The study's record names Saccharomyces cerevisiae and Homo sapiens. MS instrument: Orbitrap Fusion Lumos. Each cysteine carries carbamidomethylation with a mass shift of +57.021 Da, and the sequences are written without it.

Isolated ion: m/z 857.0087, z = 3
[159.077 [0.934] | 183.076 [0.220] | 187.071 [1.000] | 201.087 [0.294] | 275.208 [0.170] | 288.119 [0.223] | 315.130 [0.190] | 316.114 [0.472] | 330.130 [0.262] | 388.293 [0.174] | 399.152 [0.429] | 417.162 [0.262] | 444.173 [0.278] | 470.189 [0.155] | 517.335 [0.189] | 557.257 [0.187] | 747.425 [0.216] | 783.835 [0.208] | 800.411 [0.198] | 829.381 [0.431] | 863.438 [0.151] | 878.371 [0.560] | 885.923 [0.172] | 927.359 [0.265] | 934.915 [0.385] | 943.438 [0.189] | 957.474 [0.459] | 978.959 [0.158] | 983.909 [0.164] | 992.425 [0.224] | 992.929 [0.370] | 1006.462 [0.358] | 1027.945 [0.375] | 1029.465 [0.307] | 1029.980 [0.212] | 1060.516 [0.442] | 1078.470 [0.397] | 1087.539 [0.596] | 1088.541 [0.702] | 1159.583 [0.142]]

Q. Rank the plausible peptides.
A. DAETADIGDQS[+79.9663]EVES[+79.9663]DTEELKK [0.95]

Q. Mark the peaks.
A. 187.07 is b2, 159.08 is a2, 878.37 is y15-H3PO4++, 316.11 is b3, 1060.52 is y9-H3PO4, 399.15 is b4-H2O, 1078.47 is y19-H3PO4++, 934.92 is y16-H3PO4++, 1027.95 is y18-H3PO4++, 992.93 is y17-H3PO4++ iso1, 201.09 is internal AE, 927.36 is y15++, 417.16 is b4, 992.43 is y17-H3PO4++, 288.12 is a3, 183.08 is internal AE-H2O, 747.43 is y6, 517.34 is y4, 388.29 is y3, 275.21 is y2, 983.91 is y16++, 470.19 is b5-H2O, 1159.58 is y10-H3PO4

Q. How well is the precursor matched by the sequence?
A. Calc. m/z 857.0086, error +0.1 ppm.

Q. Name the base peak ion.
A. m/z 187.071: b2, the first 2 residues (DA), charge 1+.

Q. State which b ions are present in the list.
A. b2, b3 and b4.

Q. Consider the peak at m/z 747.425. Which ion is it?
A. m/z 747.425, ion y6, the last 6 residues (TEELKK), charge 1+.